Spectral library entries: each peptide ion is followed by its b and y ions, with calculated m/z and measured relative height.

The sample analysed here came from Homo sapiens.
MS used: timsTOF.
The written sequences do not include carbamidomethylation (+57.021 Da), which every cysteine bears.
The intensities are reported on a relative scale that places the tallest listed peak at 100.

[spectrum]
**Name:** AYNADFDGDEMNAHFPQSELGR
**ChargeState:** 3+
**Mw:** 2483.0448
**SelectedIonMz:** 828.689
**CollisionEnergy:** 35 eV
345.224/11 (y3)
349.151/46 (b3)
420.188/100 (b4)
535.215/69 (b5)
535.773/33 (y9^2+)
561.299/55 (y5)
628.313/46 (y11^2+)
682.283/35 (b6)
689.358/28 (y6)
693.833/38 (y12^2+)
758.354/26 (y13^2+)
786.410/44 (y7)
797.310/43 (b7)
844.378/29 (y15^2+)
854.332/46 (b8)
901.892/39 (y16^2+)
933.479/34 (y8)
975.426/39 (y17^2+)
1032.939/50 (y18^2+)
1068.458/85 (y19^2+)
1070.421/28 (b19^2+)
1125.479/34 (y20^2+)
1126.963/31 (b20^2+)

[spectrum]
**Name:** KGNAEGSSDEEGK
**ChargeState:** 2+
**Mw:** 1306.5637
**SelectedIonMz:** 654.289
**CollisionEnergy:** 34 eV
333.177/63 (y3)
462.219/100 (y4)
500.246/42 (b5)
557.268/36 (b6)
751.310/66 (y7)
846.359/58 (b9)
975.401/39 (b10)
1122.455/31 (y11)
1161.465/37 (b12)
1179.476/39 (y12)

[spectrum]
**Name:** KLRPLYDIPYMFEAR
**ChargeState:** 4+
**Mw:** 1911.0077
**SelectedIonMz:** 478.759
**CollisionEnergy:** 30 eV
375.199/71 (y3)
443.761/100 (b7^2+)
522.267/37 (y4)
608.424/98 (b5)
816.371/53 (y6)
886.515/63 (b7)

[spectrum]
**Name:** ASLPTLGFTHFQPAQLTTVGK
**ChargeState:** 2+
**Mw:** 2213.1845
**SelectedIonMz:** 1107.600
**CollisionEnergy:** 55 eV
303.203/43 (y3)
369.213/100 (b4)
404.250/59 (y4)
470.261/31 (b5)
505.298/68 (y5)
583.345/39 (b6)
618.382/52 (y6)
746.441/12 (y7)
787.435/36 (b8)
888.483/20 (b9)
914.531/57 (y9)
1025.542/31 (b10)
1042.589/34 (y10)
1172.610/39 (b11)
1189.658/14 (y11)
1300.668/49 (b12)
1326.716/12 (y12)
1427.764/19 (y13)
1468.758/12 (b14)

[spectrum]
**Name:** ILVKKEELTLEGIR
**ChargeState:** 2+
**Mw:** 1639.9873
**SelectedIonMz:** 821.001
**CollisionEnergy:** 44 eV
326.244/92 (b3)
345.224/100 (y3)
474.267/69 (y4)
582.434/75 (b5)
587.351/23 (y5)
688.399/65 (y6)
711.476/99 (b6)
801.483/60 (y7)
840.519/49 (b7)
930.525/26 (y8)
1054.651/69 (b9)
1059.568/51 (y9)
1187.663/36 (y10)
1315.758/37 (y11)

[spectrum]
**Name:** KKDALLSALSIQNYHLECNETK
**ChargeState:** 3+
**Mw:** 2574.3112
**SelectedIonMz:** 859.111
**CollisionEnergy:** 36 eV
248.160/27 (y2)
669.429/46 (b6)
780.319/79 (y6)
818.375/78 (y13^2+)
893.403/100 (y7)
940.583/54 (b9)
953.952/81 (y16^2+)
1164.586/98 (b20^2+)

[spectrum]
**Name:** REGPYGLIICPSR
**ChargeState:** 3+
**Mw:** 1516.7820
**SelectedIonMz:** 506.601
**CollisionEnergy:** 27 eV
359.204/40 (y3)
387.201/27 (b7^2+)
519.234/33 (y4)
603.289/28 (b5)
632.318/46 (y5)
660.310/48 (b6)
745.403/65 (y6)
773.394/100 (b7)
858.487/24 (y7)
886.478/13 (b8)
915.508/7 (y8)
999.562/27 (b9)